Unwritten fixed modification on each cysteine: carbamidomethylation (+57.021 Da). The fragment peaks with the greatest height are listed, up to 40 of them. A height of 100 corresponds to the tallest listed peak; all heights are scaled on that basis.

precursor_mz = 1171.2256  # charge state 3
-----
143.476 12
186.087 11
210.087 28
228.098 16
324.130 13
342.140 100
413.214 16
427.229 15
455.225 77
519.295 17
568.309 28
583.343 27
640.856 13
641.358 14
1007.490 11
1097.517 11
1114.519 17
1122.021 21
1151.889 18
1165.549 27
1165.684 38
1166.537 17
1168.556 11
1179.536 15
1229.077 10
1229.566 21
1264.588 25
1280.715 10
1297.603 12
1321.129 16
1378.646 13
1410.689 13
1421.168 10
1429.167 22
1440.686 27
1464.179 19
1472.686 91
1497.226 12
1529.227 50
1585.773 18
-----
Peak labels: internal-AN (186.087), b2-H2O+ (210.087), b2+ (228.098), b3-H2O+ (324.130), b3+ (342.140), a4+ (427.229), b4+ (455.225), y10++ (519.295), b5+ (568.309), y11++ (583.343), y12++ (640.856), y12++ isotope (641.358), y18++ (1007.490), y20++ (1122.021), precursor-NH3+++ (1165.549), y11+ (1165.684), y21++ (1179.536), y22++ (1229.077), y23++ (1264.588), y12+ (1280.715), y24++ (1321.129), y25++ (1378.646), y26++ (1429.167), y27-CH4SO++ (1440.686), y27-NH3++ (1464.179), y27++ (1472.686), y28-CH4SO++ (1497.226), y28++ (1529.227), y29++ (1585.773)
Shortlist:
  (ac)-NANLISTDIAVDNDVNM(ox)EEDDKPGPSRPATVR (prob. 0.40)
  anything else (prob. 0.60)
Observed mass: 3510.655 Da

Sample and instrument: The sample material stems from Caenorhabditis elegans. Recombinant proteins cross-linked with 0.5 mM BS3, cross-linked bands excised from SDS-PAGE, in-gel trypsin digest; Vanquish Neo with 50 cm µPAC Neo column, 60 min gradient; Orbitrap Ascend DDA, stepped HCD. Sample conditions: treatment: BS3 cross-linking; dose: 0.5 mM BS3; extract: in-gel trypsin digest of cross-linked bands. Cleaved with trypsin. Instrument = Orbitrap Ascend.